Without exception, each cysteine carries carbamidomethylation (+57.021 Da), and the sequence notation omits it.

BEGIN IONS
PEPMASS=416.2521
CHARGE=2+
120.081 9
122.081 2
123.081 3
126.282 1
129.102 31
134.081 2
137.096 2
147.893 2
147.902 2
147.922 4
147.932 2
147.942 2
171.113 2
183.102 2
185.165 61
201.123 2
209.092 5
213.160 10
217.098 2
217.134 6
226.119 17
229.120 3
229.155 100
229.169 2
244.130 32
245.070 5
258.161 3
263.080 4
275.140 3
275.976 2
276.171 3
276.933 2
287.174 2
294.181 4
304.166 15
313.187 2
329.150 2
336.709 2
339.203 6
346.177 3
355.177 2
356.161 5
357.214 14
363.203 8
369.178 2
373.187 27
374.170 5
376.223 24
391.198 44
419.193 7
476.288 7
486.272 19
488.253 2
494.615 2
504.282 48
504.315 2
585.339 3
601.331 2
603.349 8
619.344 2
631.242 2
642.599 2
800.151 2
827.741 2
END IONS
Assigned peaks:
* 229.155 = y_2
* 376.223 = y_3
* 504.315 = y_4
* 619.344 = y_5
* 213.160 = b_2
* 603.349 = b_5
* 601.331 = y_5-H2O
* 585.339 = b_5-H2O
* 185.165 = a_2
* 357.214 = internal LDK
* 391.198 = internal DKF
* 488.253 = internal DKFP
* 504.282 = internal LDKF
* 120.081 = imm(F)
Peptide: VLDKFPL
Confidence in the match: leaning, 75%
Alternative assignments: none found

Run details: Sample: Caenorhabditis elegans. Recorded for this sample: strain: syp-4::ha(ie29); gfp::cosa-1(meIs8); genotype: HA-tagged SYP-4, GFP-tagged COSA-1; material: meiotic nuclei from germline; time: young adult (48 hours after L1); medium: peptone-enriched nematode growth medium with E. coli OP50; treatment: bait: anti-HA antibody (SYP-4::HA); extract: anti-HA immunoprecipitation, in-gel digestion. Peptides were generated by digestion with chymotrypsin.